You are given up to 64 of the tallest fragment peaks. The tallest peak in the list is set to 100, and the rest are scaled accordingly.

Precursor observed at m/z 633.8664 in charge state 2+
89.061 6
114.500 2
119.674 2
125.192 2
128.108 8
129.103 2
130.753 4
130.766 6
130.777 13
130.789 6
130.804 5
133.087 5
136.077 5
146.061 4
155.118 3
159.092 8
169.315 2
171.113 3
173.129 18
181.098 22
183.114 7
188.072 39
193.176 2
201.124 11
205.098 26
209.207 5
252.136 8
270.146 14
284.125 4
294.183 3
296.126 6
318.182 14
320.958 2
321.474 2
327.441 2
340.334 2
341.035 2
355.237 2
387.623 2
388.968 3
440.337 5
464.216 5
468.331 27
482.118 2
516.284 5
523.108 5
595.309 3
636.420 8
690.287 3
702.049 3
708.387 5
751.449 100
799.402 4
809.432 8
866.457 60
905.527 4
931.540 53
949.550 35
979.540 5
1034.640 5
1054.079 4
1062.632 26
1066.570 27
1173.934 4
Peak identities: 205.098 -> y1 +W, 318.182 -> y2 +L, 516.284 -> y4 +PT, 799.402 -> y7 +PAD, 468.331 -> b4, 636.420 -> b6 +PA, 751.449 -> b7 +D, 949.550 -> b9 +PT, 1062.632 -> b10 +L, 931.540 -> b9-H2O, 440.337 -> a4, 1034.640 -> a10, 284.125 -> int. PAD, 595.309 -> int. PADPTL, 159.092 -> imm(W)
Likeliest peptide: RVIVPADPTLW
Confidence in the match: 0.99
Modified residues: none | Elemental formula: C60H95N15O15 | Calculated mass: 1265.7132 Da | Backbone bonds with an ion: 5 of 10 | Observed mass: 1265.718 Da | Residues whose order the peaks leave open: R1-V4, P5-A6, P8-T9
Likely also present: VTSIGTAIRYW (2+), giving 201.124 -> b2, 708.387 -> y5, 809.432 -> y6, 866.457 -> y7, 979.540 -> y8, 1066.570 -> y9

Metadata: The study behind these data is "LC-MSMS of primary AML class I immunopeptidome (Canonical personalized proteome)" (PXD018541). The sample analysed here came from Homo sapiens. No protease was used to prepare these peptides. The mass spectrometer was Q Exactive HF.